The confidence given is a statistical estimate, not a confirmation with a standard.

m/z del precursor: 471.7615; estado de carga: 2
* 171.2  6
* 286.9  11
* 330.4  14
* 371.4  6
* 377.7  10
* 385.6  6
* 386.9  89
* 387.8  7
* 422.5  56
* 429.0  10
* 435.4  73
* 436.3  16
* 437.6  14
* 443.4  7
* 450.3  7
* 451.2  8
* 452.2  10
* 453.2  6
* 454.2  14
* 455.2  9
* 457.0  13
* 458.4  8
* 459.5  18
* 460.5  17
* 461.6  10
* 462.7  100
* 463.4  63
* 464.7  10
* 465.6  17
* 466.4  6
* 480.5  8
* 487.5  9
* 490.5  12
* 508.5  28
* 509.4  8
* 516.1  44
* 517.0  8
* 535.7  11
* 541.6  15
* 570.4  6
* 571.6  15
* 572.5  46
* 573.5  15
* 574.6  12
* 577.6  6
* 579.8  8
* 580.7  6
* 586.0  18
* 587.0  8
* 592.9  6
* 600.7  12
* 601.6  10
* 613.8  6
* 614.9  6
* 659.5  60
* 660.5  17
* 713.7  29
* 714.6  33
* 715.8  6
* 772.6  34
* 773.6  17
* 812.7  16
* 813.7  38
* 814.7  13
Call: VALSHPYR
Conf.: 98%
PTMs: none | Chemical formula: C43H67N13O11 | Matched intensity: 50% | Bond coverage: 5 of 7 | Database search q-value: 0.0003 | Measured neutral mass: 941.508 Da
Fragment assignments:
y3	435.4
y4	572.5
y4++	286.9
y5	659.5
y5++	330.4
y6	772.6
y6++	386.9
y7++	422.5
b2	171.2
b4	371.4
b5	508.5
b5-H2O	490.5
a5	480.5
parent-H2O++	462.7
y3 M+1	436.3
b5 M+1	509.4
y4 M+1	573.5
y5 M+1	660.5
y6 M+1	773.6

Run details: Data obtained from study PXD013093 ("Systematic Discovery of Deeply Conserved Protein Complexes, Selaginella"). The analysed material came from Selaginella moellendorffii. Sample details: run type: fraction series; material: green tissue; extract: native protein extract, size exclusion chromatography; fraction: SEC fraction 20. Proteolysis: trypsin. The instrument in this experiment was Orbitrap Fusion Lumos. Expect fragment mass errors of up to 0.5 m/z.